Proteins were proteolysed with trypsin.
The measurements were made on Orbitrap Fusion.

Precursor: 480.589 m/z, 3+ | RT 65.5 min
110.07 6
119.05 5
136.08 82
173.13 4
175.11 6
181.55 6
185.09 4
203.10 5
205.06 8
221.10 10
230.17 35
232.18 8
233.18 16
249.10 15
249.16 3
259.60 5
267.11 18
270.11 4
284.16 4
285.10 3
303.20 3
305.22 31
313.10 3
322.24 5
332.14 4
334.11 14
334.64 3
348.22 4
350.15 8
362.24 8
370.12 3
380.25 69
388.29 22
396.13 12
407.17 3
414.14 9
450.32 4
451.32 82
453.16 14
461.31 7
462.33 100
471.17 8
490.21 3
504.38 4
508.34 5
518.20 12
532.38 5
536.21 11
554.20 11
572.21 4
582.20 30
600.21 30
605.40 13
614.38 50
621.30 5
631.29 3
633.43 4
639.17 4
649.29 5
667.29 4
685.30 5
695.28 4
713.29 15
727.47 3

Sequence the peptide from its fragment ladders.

Precursor neutral mass is 1438.745 Da (m/z 480.589, charge state 3+).

y ladder as read from the C-terminus, with water plus a proton (19.018) as the base:
y1 451.32: +432.30 = K(+304.21)
y2 614.38: +163.06 = Y
y3 727.47: +113.09 = L/I
Subtract the last y ion from the whole peptide (MH+): 712.28 = an open gap

b ladder (N-terminus first), start = proton (1.007):
b2 267.11: +266.10 = maybe E + H; order not shown
b3 414.14: +147.03 = M(+15.99)
b4 471.17: +57.03 = G
b5 600.21: +129.04 = E
b6 713.29: +113.08 = L/I
From the end of the b ladder to the whole peptide (MH+, less water): 708.45 = an open gap

The steps fix {266.10}M[Oxidation]GELLYK[TMTpro], where a mass stands for residues that they leave open. Mass does not tell L from I, so L stands for either.

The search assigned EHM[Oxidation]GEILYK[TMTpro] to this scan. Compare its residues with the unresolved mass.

Gap 266.10 -> EH (266.102)
Peptide mass: 1438.745 Da (calculated).

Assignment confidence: 0.99
Identified fragments: 110.07 (Imm-H); 136.08 (Imm-Y); 205.06 (internal-M[Oxidation]G); 249.10 (b2-H2O); 267.11 (b2); 285.10 (internal-HM[Oxidation]); 305.22 (whole tag); 334.11 (internal-M[Oxidation]GE); 350.15 (b3-CH4SO); 396.13 (b3-H2O); 407.17 (b4-CH4SO); 414.14 (b3); 451.32 (y1); 453.16 (b4-H2O); 471.17 (b4); 536.21 (b5-CH4SO); 572.21 (a5); 582.20 (b5-H2O); 600.21 (b5); 614.38 (y2); 649.29 (b6-CH4SO); 685.30 (a6); 695.28 (b6-H2O); 713.29 (b6); 727.47 (y3)